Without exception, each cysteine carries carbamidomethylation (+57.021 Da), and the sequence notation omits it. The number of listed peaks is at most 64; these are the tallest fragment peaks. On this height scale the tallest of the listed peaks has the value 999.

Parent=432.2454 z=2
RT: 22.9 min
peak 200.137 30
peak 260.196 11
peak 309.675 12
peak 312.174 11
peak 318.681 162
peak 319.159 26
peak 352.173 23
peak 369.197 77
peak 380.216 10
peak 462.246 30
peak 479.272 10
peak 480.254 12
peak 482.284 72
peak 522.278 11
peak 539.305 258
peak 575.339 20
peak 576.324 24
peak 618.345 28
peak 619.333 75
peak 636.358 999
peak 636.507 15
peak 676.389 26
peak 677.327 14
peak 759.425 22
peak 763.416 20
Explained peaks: y2 (312.17) | y3 (369.20) | y4 (482.28) | y5 (539.31) | y6 (636.36) | y6(2+) (318.68) | y3-17 (352.17) | y5-17 (522.28) | y6-17 (619.33) | a2 (200.14) | internal-PGIGH (462.25)
Possible peptides:
#1 NIPGIGHR	almost certain, 99%
Modified residues: none; Share of listed intensity explained: 87%; Bonds covered: 5 of 7; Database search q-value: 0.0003; Protein: ATP citrate synthase (NEF87_000072, A0ABY6HJT3); Location: 486-493; Protein's organism: Candidatus Lokiarchaeum; Neutral mass: 862.476 Da; Residues the ladder does not order: N1-I2, H7-R8

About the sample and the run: The sample derives from Candidatus Lokiarchaeum ossiferum. Experimental condition: material: formaldehyde-crosslinked cell lysate; treatment: anti-Lokiactin antibody pull-down; extract: immunoprecipitation, on-bead digest. Proteolytic enzyme: trypsin. The peptides were measured on timsTOF HT.